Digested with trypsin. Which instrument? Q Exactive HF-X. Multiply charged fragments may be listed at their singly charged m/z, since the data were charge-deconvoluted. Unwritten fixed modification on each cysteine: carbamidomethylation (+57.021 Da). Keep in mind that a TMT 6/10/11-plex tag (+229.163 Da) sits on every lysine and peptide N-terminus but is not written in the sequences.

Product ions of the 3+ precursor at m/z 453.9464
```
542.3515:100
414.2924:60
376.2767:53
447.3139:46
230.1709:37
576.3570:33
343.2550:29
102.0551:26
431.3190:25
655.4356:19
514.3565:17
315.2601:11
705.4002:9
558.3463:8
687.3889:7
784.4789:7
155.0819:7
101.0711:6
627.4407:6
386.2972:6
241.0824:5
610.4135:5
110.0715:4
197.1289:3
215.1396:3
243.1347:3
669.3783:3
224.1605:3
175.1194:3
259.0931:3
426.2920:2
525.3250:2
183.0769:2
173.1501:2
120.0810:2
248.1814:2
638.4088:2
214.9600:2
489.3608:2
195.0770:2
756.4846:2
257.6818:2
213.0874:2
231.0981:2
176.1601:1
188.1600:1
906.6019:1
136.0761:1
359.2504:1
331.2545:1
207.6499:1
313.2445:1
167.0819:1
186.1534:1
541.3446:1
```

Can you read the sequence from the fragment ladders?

Precursor record: m/z 453.9464 | charge 3+ | neutral mass 1358.817 Da.

y series, read from the C-terminus, beginning at water plus a proton (19.018):
y1 376.2767: +357.2589 = K(+229.16)
y2 447.3139: +71.0372 = A
y3 576.3570: +129.0431 = E
y4 705.4002: +129.0432 = E
From the final y ion to the whole peptide (MH+): 654.42 = unidentified residues

b series, reading in from the N-terminus, initial value a proton (1.007):
b1 343.2550: +342.2477 = L/I with the terminal +229.16
b2 414.2924: +71.0374 = A
b3 542.3515: +128.0591 = Q
b4 655.4356: +113.0841 = L/I
b5 784.4789: +129.0433 = E
Gap between the last b ion and the whole peptide (MH+, less water): 557.34 = unidentified residues

Peptide matched to the spectrum: LAQLEEAK, computed mass 1358.818 Da. Telling L from I takes more than these masses.

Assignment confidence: secure, 99%
Assignments:
101.0711,Imm-Q
102.0551,Imm-E
215.1396,int(LE-CO)
224.1605,y(2)++
230.1709,cleaved tag
231.0981,int(EE-CO)
241.0824,int(EE-H2O)
243.1347,int(LE)
259.0931,int(EE)
315.2601,a(1)+
343.2550,b(1)+
359.2504,y(1)-NH3+
376.2767,y(1)+
386.2972,a(2)+
414.2924,b(2)+
447.3139,y(2)+
514.3565,a(3)+
525.3250,b(3)-NH3+
542.3515,b(3)+
558.3463,y(3)-H2O+
576.3570,y(3)+
627.4407,a(4)+
638.4088,b(4)-NH3+
655.4356,b(4)+
687.3889,y(4)-H2O+
705.4002,y(4)+
756.4846,a(5)+
784.4789,b(5)+